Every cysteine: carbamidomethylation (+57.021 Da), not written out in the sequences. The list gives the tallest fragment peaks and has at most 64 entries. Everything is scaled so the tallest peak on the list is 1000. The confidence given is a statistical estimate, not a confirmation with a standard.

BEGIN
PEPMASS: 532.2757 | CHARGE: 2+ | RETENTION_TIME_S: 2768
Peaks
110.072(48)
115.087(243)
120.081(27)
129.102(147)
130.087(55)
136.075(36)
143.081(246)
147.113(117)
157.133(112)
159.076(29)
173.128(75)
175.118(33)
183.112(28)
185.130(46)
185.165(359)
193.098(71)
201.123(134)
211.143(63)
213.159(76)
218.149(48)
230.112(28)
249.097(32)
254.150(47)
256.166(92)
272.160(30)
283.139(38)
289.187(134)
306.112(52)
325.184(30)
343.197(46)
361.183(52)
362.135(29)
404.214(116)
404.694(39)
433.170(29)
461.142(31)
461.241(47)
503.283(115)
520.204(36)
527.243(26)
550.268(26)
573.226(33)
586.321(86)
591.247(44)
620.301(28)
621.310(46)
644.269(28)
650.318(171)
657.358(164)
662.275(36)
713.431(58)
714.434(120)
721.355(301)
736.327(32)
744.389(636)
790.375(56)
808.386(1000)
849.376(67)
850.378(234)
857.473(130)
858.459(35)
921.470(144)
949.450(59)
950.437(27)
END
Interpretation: AAISAM[Oxidation]VDAAK
Confidence: confident, 99%
Other candidates: none in contention
PTMs: oxidation on M6
Formula: C44H78N12O16S
Error: -1.0 ppm
Bond coverage: 9 of 10
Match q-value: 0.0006
Residues the ladder does not order: none
Identified fragments: 808.386: y8, 744.389: y8-CH4SO, 721.355: y7, 143.081: b2, 115.087: a2, 650.318: y6, 657.358: y7-CH4SO, 129.102: y1-H2O, 921.470: y9, 289.187: y3, 201.123: y2-NH3, 857.473: y9-CH4SO, 147.113: y1, 404.214: y4, 503.283: y5, 157.133: internal AI-CO, 256.166: b3, 586.321: y6-CH4SO, 790.375: y8-H2O, 130.087: y1-NH3, 306.112: internal SAM[Oxidation], 361.183: y7²⁺, 218.149: y2, 461.241: y9²⁺, 343.197: b4, 185.130: internal AI, 404.694: y8²⁺, 325.184: b4-H2O, 272.160: y3-NH3, 362.135: internal M[Oxidation]VD, 159.076: internal SA

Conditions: Digestion protease: trypsin. MS2 fragmentation method: HCD.